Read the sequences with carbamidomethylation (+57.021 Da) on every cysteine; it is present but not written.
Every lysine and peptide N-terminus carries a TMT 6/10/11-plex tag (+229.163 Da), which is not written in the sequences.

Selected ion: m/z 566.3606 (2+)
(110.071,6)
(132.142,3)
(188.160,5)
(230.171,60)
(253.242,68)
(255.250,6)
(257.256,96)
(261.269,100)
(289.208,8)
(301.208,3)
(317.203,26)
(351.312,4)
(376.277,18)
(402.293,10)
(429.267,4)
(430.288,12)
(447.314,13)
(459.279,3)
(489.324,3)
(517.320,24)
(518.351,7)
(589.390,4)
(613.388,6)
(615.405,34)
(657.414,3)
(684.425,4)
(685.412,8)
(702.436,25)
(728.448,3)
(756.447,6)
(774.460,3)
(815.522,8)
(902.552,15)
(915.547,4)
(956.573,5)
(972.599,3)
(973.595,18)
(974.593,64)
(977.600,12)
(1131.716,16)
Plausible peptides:
1. SISPAAK (0.99)
PTMs: only the fixed ones; Molecular formula: C45[13C]8H92N10[15N]2O14; Monoisotopic mass: 1130.7065 Da; Precursor error: +0.1 ppm; Source protein: Antigen KI-67 (MGAL_10B066930, A0A8B6CXX8); Residues: 444-450; Species: Mytilus galloprovincialis; Measured neutral mass: 1130.707 Da; Stretches of unproven order: none
Ions assigned: 230.171 (whole tag) | 615.405 (y4) | 317.203 (b1) | 702.436 (y5) | 517.320 (b3) | 376.277 (y1) | 1131.716 (parent) | 447.314 (y2) | 430.288 (b2) | 402.293 (a2) | 289.208 (a1) | 685.412 (b5) | 815.522 (y6) | 518.351 (y3) | 756.447 (b6) | 684.425 (y5-H2O) | 489.324 (a3) | 657.414 (a5) | 728.448 (a6)

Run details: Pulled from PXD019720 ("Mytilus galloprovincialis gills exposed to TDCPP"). Sample from Mytilus galloprovincialis. The digesting enzyme was trypsin. The instrument used was LTQ Orbitrap Elite.